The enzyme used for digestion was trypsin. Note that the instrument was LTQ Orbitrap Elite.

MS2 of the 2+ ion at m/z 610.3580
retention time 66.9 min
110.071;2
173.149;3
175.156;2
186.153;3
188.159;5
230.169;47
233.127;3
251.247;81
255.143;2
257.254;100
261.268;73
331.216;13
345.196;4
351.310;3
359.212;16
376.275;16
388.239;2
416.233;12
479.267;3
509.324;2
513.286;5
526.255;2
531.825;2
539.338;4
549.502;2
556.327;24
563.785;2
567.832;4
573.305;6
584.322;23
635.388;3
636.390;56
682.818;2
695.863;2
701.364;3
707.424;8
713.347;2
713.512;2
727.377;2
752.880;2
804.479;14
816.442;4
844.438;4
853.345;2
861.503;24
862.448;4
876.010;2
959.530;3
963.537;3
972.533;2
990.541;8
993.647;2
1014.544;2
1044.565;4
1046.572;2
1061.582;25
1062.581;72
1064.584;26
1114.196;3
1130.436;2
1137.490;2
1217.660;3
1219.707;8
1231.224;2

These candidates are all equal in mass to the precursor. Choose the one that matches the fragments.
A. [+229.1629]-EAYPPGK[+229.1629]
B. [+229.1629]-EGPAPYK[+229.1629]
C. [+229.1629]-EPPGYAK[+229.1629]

The answer is B. Matched b and y ions by option: 4 for A, 11 for B and 4 for C.

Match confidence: very high
Assignments:
tag ion: 230.169
a1: 331.216
b1: 359.212
y1: 376.275
a2: 388.239
b2: 416.233
b3: 513.286
y2: 539.338
a4: 556.327
b4: 584.322
y3: 636.390
y4: 707.424
y5: 804.479
a6: 816.442
b6: 844.438
y6: 861.503
precursor: 1219.707